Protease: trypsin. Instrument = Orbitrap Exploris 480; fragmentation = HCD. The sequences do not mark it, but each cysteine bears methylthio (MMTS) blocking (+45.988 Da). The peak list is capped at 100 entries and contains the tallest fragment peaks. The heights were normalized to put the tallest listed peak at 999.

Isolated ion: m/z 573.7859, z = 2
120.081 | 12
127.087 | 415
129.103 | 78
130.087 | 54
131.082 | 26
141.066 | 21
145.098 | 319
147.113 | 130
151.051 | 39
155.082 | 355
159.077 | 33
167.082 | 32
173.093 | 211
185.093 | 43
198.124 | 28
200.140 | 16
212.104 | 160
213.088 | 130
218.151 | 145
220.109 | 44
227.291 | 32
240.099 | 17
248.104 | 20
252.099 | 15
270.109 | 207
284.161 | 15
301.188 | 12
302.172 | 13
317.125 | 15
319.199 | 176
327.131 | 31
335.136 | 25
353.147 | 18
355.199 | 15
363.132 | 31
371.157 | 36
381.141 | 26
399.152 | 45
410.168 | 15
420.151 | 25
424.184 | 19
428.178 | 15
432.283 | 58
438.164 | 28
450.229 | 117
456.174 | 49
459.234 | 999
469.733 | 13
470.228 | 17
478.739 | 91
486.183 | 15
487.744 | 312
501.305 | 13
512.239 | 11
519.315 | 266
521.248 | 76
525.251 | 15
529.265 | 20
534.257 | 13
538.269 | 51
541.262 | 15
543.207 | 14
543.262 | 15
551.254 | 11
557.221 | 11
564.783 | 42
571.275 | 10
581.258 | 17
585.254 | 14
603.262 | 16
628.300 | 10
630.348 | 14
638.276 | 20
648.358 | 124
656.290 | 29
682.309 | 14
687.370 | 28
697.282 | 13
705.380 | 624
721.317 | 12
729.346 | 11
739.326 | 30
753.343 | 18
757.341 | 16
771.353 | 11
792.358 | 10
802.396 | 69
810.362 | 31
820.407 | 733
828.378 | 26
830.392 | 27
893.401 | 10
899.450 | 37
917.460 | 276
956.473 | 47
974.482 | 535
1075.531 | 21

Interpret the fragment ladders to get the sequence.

Precursor: m/z 573.7859; charge: 2+; neutral mass: 1145.557 Da.

y ions read from the C-terminal end; the starting point is water plus a proton (19.018):
y1 147.113: +128.095 = K
y2 218.151: +71.038 = A
y3 319.199: +101.048 = T
y4 432.283: +113.084 = L/I
y5 519.315: +87.032 = S
y6 648.358: +129.043 = E
y7 705.380: +57.022 = G
y8 820.407: +115.027 = D
y9 917.460: +97.053 = P
y10 974.482: +57.022 = G
y11 1075.531: +101.049 = T
Difference between MH+ and the last y ion: 71.03 = A

Series: b; read from: N-terminus; start: a proton (1.007):
b2 173.093: +172.086 = maybe A + T; order not shown
b(n) 828.378: +655.285 = an unread stretch
From: last b ion; to: whole peptide (MH+ - H2O); difference: 300.18 = an unread stretch

The matched sequence, ATGPDGESLTAK, has a theoretical mass of 1145.556 Da. These steps cannot tell L from I.

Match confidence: firm
Peak annotations:
| m/z | ion |
|---|---|
| 459.234 | y9++ |
| 820.407 | y8 |
| 705.380 | y7 |
| 974.482 | y10 |
| 155.082 | b2-H2O |
| 145.098 | a2 |
| 487.744 | y10++ |
| 917.460 | y9 |
| 519.315 | y5 |
| 173.093 | b2 |
| 270.109 | internal GPD |
| 319.199 | y3 |
| 212.104 | b3-H2O |
| 218.151 | y2 |
| 147.113 | y1 |
| 213.088 | internal PD |
| 648.358 | y6 |
| 450.229 | y9-H2O++ |
| 478.739 | y10-H2O++ |
| 129.103 | y1-H2O |
| 802.396 | y8-H2O |
| 432.283 | y4 |
| 130.087 | y1-NH3 |
| 538.269 | y11++ |
| 956.473 | y10-H2O |
| 399.152 | internal PDGE |
| 185.093 | internal PD-CO |
| 564.783 | prec-H2O++ |
| 899.450 | y9-H2O |
| 371.157 | internal TGPD |
| 159.077 | internal TG |
| 810.362 | b9-H2O |
| 327.131 | internal GPDG |
| 687.370 | y7-H2O |
| 131.082 | internal TG-CO |
| 828.378 | b9 |
| 1075.531 | y11 |
| 141.066 | internal TG-H2O |
| 529.265 | y11-H2O++ |
| 424.184 | b5-H2O |
| 200.140 | y2-H2O |
| 486.183 | internal PDGES |
| 630.348 | y6-H2O |
| 697.282 | b8-H2O |
| 302.172 | y3-NH3 |
| 501.305 | y5-H2O |
| 301.188 | y3-H2O |